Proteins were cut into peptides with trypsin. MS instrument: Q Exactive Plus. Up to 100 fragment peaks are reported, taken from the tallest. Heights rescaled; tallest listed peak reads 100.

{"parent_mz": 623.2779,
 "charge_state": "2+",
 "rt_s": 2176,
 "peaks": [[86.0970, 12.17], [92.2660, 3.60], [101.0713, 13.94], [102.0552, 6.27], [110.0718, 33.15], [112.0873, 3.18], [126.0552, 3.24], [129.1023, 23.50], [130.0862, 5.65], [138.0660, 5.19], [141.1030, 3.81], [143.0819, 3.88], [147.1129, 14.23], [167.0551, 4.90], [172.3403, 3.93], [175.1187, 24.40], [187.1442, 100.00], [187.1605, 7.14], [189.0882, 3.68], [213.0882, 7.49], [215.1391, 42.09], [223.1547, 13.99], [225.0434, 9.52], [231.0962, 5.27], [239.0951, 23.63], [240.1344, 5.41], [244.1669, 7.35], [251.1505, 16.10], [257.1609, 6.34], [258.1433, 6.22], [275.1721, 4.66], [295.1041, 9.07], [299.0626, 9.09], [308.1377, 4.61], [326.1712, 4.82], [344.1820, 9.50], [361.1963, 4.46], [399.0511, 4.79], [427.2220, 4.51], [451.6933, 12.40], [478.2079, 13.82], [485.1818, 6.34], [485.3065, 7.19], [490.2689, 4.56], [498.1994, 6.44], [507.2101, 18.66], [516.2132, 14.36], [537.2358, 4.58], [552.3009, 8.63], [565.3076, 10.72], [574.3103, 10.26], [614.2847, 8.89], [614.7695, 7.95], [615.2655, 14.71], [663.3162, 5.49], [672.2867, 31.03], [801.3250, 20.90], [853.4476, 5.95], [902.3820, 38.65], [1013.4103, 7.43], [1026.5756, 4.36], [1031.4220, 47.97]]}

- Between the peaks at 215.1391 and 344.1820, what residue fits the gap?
  It works out to 129.0429, which fits glutamate (E) (residue mass 129.0426).

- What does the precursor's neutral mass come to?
  1244.541 Da, which is the difference m/z − 1.00728 multiplied by 2.

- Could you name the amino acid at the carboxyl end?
  R (arginine).

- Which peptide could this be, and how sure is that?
  #1 TLETEGHGMDR: 99%

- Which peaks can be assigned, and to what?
  y1 (175.12) | y4 (478.21) | y5 (615.27) | y5++ (308.14) | y6 (672.29) | y7 (801.33) | y8 (902.38) | y8++ (451.69) | y9 (1031.42) | y9++ (516.21) | b2 (215.14) | b3 (344.18) | y9-H2O (1013.41) | y9-H2O++ (507.21) | b3-H2O (326.17) | b4-H2O (427.22) | a2 (187.14) | prec-NH3++ (614.77) | ET-H2O internal (213.09) | ET internal (231.10) | imm L/I (86.10) | imm E (102.06) | imm H (110.07) | imm R-NH3 (112.09)

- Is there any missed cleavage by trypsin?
  No missed cleavages.